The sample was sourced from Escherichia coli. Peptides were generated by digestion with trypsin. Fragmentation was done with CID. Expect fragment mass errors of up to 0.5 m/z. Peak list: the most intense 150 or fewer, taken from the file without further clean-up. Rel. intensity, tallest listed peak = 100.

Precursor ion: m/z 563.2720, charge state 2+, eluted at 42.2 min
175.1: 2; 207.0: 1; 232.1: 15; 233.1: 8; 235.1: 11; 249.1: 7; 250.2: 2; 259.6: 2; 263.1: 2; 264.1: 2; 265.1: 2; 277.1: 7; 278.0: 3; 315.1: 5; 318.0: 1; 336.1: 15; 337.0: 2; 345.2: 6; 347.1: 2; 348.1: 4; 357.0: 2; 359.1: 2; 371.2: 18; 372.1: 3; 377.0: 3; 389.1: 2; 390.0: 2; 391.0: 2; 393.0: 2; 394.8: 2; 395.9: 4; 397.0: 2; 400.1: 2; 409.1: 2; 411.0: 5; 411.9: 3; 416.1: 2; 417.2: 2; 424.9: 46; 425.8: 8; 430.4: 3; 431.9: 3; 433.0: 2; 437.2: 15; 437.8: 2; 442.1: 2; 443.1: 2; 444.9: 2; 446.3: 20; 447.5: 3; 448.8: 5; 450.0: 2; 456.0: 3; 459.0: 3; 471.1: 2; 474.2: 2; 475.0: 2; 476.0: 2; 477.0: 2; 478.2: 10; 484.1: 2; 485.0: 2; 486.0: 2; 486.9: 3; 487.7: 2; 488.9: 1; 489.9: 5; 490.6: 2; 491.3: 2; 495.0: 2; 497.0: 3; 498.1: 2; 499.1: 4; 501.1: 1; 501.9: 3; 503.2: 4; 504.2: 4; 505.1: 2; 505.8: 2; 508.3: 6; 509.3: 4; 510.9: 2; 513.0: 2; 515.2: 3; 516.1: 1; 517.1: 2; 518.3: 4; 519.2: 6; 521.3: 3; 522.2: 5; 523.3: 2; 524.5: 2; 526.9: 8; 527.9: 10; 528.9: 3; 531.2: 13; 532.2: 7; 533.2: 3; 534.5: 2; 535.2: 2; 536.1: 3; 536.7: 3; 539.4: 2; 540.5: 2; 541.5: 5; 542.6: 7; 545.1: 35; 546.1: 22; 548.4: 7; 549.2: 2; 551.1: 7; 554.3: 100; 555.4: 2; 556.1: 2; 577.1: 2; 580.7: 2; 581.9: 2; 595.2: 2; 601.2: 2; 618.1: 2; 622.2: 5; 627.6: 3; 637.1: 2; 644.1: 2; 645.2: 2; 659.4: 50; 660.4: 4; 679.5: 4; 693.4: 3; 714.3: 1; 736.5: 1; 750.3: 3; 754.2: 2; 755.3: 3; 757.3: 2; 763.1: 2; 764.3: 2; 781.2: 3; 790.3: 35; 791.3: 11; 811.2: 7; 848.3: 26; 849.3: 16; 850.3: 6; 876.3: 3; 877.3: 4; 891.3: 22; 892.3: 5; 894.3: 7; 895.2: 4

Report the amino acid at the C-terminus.
R (arginine).

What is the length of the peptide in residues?
10 residues in total.

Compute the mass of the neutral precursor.
(m/z − 1.00728) × 2 = 1124.529 Da.

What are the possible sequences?
AM(+31.99)TPANYIGR - good, 90%

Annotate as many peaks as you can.
232.1 y2, 235.1 b2, 336.1 b3, 345.2 y3, 437.2 y8-H2O²⁺, 446.3 y8²⁺, 508.3 y4, 527.9 y9²⁺, 554.3 p-H2O²⁺, 693.4 y6, 764.3 b7-NH3, 781.2 b7, 790.3 y7, 791.3 y7 M+1

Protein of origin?
Adenylosuccinate lyase (purB, P0AB89), residues 438 to 447.